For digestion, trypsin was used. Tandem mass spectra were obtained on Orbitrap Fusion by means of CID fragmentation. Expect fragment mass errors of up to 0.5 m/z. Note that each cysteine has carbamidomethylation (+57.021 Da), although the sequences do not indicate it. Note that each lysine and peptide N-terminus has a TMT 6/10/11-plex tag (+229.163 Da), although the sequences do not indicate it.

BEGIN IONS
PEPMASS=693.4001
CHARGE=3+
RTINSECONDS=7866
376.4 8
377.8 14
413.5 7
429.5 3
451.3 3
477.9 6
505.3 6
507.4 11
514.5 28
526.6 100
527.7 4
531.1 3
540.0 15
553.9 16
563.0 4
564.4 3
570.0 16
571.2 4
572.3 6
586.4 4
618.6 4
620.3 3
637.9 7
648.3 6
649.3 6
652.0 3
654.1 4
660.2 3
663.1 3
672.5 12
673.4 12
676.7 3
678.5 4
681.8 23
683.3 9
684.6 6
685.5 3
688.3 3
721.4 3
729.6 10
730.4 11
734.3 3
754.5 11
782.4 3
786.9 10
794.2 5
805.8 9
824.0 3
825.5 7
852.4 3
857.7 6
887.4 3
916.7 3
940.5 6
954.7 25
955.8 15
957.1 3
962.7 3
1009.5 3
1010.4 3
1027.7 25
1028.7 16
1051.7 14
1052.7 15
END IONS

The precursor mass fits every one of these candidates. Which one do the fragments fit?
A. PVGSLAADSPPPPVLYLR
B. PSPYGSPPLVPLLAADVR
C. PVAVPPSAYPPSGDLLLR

Option A. Looking at matched b and y ions, we get 15 for A, 1 for B and 1 for C.

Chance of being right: 0.99
Marked peaks: 526.6 y9^2 | 514.5 b9^2 | 1027.7 b9 | 954.7 y8 | 1028.7 b9 iso1 | 553.9 b10-H2O^2 | 570.0 y10^2 | 955.8 y8 iso1 | 1051.7 y9 | 754.5 b6 | 805.8 b15-H2O^2 | 683.3 b5 | 825.5 b7 | 940.5 b8 | 857.7 y7 | 564.4 y4 | 451.3 y3